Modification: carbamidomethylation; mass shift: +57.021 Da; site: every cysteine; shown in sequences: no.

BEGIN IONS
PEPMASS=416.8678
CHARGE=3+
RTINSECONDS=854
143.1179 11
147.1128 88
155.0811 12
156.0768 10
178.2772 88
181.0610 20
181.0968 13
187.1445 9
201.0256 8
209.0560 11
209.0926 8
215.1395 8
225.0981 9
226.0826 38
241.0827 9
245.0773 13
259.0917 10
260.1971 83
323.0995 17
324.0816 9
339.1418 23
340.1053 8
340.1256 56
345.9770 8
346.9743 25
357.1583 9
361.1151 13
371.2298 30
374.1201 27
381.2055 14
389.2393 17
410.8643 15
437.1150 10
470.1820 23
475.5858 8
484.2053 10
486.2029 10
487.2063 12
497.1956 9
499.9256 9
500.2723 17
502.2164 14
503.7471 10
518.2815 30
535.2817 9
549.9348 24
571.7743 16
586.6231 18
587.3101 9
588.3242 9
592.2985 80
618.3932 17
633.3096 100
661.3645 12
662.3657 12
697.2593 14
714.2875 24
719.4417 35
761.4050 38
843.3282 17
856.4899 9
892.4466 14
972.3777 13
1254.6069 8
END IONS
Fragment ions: y1 at 147.1128; y2 at 260.1971; y3 at 389.2393; y4 at 518.2815; y5 at 633.3096; y6 at 761.4050; y6^2+ at 381.2055; y7 at 892.4466; y8^2+ at 503.7471; y3-H2O at 371.2298; y4-H2O at 500.2723; b2-H2O at 225.0981; b2-NH3 at 226.0826; b3-H2O at 339.1418; b3-NH3 at 340.1256; b4-H2O at 470.1820; b6-NH3 at 714.2875; b7-NH3 at 843.3282; b8-NH3 at 972.3777; b8-H2O^2+ at 486.2029; p-H2O^3+ at 410.8643; int. EE-H2O at 241.0827; int. DE at 245.0773; int. EE at 259.0917; int. DEE at 374.1201; int. DEEI at 487.2063; int. KDEE at 502.2164
Likeliest peptide: QNNMKDEEIK (near certain)
Calculated mass: 1247.5816 Da
Error: -0.0 ppm
Share of listed intensity explained: 56%
Observed mass: 1247.582 Da

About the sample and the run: The study's record names Homo sapiens and Mus musculus. PAC digest on HILIC beads (KingFisher) with trypsin; nanoLC on 25 cm Aurora C18 column, 70 min gradient; Orbitrap Fusion Lumos, DIA mode (45 windows). Sample conditions: genotype: JMJD5 wild type. Digestion was done with trypsin. Acquisition details: instrument Orbitrap Fusion Lumos, fragmentation HCD.